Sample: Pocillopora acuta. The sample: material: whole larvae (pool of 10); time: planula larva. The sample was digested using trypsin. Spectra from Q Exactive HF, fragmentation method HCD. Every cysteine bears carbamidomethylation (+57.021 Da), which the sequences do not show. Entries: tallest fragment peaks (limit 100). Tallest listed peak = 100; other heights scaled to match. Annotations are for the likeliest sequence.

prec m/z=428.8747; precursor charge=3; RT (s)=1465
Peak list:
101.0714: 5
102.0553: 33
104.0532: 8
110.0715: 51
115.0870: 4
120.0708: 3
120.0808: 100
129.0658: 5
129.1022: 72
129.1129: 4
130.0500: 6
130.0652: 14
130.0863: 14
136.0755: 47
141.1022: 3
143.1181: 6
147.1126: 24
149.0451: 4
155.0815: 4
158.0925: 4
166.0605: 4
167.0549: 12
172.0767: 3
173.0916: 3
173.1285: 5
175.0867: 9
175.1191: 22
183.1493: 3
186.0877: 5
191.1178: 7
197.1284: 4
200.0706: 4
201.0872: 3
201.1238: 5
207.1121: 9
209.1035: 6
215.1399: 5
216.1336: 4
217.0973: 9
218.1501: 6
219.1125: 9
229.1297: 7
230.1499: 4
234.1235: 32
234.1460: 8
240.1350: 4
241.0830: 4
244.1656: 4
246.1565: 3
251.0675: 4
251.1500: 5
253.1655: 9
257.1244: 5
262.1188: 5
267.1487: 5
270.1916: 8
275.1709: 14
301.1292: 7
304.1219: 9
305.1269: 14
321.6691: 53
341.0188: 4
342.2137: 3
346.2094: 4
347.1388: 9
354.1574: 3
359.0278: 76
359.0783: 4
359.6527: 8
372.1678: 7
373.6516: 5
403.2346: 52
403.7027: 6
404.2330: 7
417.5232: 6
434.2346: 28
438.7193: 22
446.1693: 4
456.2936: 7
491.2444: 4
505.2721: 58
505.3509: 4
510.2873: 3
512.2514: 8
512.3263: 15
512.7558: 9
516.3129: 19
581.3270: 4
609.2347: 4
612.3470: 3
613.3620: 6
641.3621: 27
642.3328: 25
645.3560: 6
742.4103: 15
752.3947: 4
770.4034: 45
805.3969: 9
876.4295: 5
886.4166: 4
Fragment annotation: {"y1 +R": 175.1191, "y2 +A": 246.1565, "y4 +ST": 434.2346, "y5 +A": 505.2721, "y6 +H": 642.3328, "y6^2+": 321.6691, "y7 +Y": 805.3969, "y8 +A": 876.4295, "y8^2+": 438.7193, "y9^2+ +F": 512.2514, "b2 +NF": 262.1188, "y1-NH3": 158.0925, "y2-NH3": 229.1297, "a2": 234.1235, "internal-AYH": 372.1678, "Imm-H": 110.0715, "Imm-F": 120.0808, "Imm-R": 129.1129, "Imm-Y": 136.0755, "y9^2+ isotope": 512.7558}
Candidates, best first:
#1 NFFAYHASTAR, probability 99%
Modified residues: none
Formula: C59H81N17O16
Calculated mass: 1283.6047 Da
Precursor error: -1.9 ppm
Bond coverage: 8 of 10
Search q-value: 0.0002
Order not shown by the fragments: N1-F2, S8-T9
Likely co-fragmented peptide: IRLEEELVER (3+, m/z 429.24): b2 270.1916, y4 516.3129, b5 641.3621, y5 645.3560, b6 770.4034